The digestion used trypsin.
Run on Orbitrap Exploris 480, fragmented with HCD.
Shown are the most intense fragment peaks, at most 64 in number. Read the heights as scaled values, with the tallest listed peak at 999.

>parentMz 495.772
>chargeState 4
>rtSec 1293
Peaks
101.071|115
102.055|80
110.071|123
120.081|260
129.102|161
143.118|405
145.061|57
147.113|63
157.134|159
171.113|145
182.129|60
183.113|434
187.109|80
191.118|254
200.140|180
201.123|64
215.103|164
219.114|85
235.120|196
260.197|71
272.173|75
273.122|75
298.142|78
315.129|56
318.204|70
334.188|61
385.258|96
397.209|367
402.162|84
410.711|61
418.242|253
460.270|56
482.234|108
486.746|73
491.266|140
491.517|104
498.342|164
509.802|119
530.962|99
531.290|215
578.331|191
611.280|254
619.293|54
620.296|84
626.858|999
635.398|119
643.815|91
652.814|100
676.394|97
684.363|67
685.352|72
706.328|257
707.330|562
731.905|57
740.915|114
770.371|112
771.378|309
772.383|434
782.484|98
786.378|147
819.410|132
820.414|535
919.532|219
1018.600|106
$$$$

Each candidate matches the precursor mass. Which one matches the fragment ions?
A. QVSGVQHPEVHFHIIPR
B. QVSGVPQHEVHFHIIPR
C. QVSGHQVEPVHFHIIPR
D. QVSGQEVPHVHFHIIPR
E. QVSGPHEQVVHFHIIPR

QVSGQEVPHVHFHIIPR (D). Ion types: b and y; matched: 9 for A, 9 for B, 9 for C, 14 for D and 9 for E.

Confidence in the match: 0.99
Peak labels:
272.173,y2
385.258,y3
498.342,y4
635.398,y5
318.204,y5(2+)
919.532,y7
460.270,y7(2+)
1018.600,y8
509.802,y8(2+)
578.331,y9(2+)
626.858,y10(2+)
418.242,y10(3+)
676.394,y11(2+)
740.915,y12(2+)
731.905,y12-H2O(2+)
298.142,b3-NH3
482.234,b5-H2O
611.280,b6-H2O
101.071,a1
200.140,a2
491.266,prec-H2O(4+)
491.517,prec-NH3(4+)
273.122,int. SGQ
315.129,int. GQE
334.188,int. VPH
402.162,int. SGQE
102.055,Imm-E
110.071,Imm-H
120.081,Imm-F